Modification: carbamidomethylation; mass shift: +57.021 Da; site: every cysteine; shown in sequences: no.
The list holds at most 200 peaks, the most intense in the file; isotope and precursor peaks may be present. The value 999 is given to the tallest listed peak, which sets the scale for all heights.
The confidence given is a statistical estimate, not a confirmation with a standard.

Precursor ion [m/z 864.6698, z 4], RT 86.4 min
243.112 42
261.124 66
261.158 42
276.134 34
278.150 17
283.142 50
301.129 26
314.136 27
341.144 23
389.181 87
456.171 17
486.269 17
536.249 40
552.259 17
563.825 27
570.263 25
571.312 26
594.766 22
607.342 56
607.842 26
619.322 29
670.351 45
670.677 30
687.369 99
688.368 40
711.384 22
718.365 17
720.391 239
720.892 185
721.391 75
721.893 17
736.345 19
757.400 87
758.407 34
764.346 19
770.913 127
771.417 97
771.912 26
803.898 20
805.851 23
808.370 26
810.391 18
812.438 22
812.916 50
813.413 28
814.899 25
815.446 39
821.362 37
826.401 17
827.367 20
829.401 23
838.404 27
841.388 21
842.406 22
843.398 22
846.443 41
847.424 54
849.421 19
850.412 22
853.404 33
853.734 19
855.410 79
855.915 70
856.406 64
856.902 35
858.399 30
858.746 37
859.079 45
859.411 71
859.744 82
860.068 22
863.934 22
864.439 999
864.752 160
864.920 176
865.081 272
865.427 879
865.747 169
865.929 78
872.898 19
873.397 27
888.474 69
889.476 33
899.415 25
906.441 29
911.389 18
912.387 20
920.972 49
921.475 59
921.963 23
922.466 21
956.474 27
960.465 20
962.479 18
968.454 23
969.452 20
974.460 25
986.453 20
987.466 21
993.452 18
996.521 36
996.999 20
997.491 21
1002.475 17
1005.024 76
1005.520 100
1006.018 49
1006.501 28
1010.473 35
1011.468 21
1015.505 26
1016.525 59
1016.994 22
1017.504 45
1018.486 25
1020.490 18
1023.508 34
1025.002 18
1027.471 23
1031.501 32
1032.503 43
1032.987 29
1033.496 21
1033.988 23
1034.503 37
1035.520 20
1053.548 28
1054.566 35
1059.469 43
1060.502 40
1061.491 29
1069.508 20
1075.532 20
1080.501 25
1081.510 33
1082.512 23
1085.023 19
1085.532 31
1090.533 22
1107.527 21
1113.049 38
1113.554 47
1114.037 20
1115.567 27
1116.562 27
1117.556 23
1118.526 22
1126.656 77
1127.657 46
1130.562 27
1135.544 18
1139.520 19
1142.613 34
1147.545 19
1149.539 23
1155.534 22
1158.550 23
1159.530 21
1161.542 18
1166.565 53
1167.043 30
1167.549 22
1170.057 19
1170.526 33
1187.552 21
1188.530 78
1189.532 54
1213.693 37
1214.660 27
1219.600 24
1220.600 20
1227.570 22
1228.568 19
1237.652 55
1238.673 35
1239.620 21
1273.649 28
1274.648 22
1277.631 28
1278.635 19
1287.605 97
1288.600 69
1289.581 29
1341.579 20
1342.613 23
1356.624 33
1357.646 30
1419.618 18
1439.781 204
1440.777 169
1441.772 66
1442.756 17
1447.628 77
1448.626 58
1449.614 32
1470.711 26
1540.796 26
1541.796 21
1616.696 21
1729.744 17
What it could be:
  [Acetyl]-AFQFVETHGEVCPANWTPESPTIKPSPTASK (confidence 0.35)
  another sequence or form (confidence 0.65)
Observed mass: 3454.650 Da
Fragment annotation: {"687.369": "y7", "1126.656": "y11", "563.825": "y11(2+)", "1213.693": "y12", "607.342": "y12(2+)", "1439.781": "y14", "720.391": "y14(2+)", "1540.796": "y15", "770.913": "y15(2+)", "920.972": "y17(2+)", "1005.024": "y19(2+)", "670.351": "y19(3+)", "1085.023": "y20(2+)", "261.124": "b2", "389.181": "b3", "536.249": "b4", "1002.475": "b8", "1188.530": "b10", "594.766": "b10(2+)", "1287.605": "b11", "1447.628": "b12", "808.370": "b14(2+)", "1729.744": "b15", "711.384": "y14-H2O(2+)", "996.521": "y19-NH3(2+)", "243.112": "b2-H2O", "1170.526": "b10-H2O", "764.346": "b13-NH3(2+)", "276.134": "int(FQ)", "283.142": "int(PAN)", "301.129": "int(NW)", "314.136": "int(PES)", "570.263": "int(PANWT)", "607.842": "y12(2+) iso1", "688.368": "y7 iso1", "720.892": "y14(2+) iso1", "721.391": "y14(2+) iso2", "721.893": "y14(2+) iso3", "771.417": "y15(2+) iso1", "771.912": "y15(2+) iso2", "921.475": "y17(2+) iso1", "1005.520": "y19(2+) iso1", "1006.018": "y19(2+) iso2", "1085.532": "y20(2+) iso1", "1127.657": "y11 iso1", "1189.532": "b10 iso1", "1288.600": "b11 iso1", "1440.777": "y14 iso1", "1441.772": "y14 iso2", "1448.626": "b12 iso1", "1541.796": "y15 iso1"}

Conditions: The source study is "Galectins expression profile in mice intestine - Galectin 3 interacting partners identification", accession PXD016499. Derived from Mus musculus. Conditions of this sample: strain: C57BL/6; material: jejunum enterocytes. The digest was prepared with trypsin. Frag. method: HCD.